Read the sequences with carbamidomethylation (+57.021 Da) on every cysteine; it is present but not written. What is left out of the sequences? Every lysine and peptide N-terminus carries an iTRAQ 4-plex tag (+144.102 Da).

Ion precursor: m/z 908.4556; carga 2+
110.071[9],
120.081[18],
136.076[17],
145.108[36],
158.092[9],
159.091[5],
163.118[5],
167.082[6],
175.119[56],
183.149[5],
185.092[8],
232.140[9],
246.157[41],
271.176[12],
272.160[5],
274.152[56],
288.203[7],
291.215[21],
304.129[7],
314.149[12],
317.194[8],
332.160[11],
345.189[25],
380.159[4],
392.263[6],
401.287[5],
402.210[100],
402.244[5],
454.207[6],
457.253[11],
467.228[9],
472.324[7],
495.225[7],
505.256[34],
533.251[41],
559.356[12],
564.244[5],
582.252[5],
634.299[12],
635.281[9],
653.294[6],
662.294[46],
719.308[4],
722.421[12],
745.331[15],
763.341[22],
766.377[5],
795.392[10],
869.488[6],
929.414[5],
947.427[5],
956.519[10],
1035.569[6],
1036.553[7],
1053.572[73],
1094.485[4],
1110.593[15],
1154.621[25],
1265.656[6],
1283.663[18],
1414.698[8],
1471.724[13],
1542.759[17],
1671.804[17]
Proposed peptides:
- EAGMETPSFYSALLR: 99%
Mods: only the fixed ones; Monoisotopic mass: 1814.8995 Da; Matched intensity: 84%; Bonds covered: 14 of 14; Precursor neutral mass: 1814.897 Da; Order not shown by the fragments: none
Fragment matches: 175.12 y1; 288.20 y2; 401.29 y3; 472.32 y4; 559.36 y5; 722.42 y6; 869.49 y7; 956.52 y8; 1053.57 y9; 1154.62 y10; 1283.66 y11; 1414.70 y12; 1471.72 y13; 1542.76 y14; 274.15 b1; 345.19 b2; 402.21 b3; 533.25 b4; 662.29 b5; 763.34 b6; 947.43 b8; 1094.49 b9; 158.09 y1-NH3; 271.18 y2-NH3; 1035.57 y9-H2O; 1036.55 y9-NH3; 1265.66 y11-H2O; 745.33 b6-H2O; 929.41 b8-H2O; 246.16 a1; 317.19 a2; 505.26 a4; 634.30 a5; 167.08 int PS-H2O; 185.09 int PS; 272.16 int SAL; 314.15 int PSF-H2O; 332.16 int PSF; 495.23 int PSFY; 582.25 int PSFYS; 653.29 int PSFYSA; 120.08 immonium F; 136.08 immonium Y; 145.11 intact tag

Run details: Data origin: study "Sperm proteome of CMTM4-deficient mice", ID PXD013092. This one is from Mus musculus. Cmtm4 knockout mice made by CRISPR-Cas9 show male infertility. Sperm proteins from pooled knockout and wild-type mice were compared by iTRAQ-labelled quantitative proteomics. Experimental condition: material: sperm; itraq mix: Cmtm4 knockout and wild type. Protein cleavage by trypsin. Spectrometer: Q Exactive.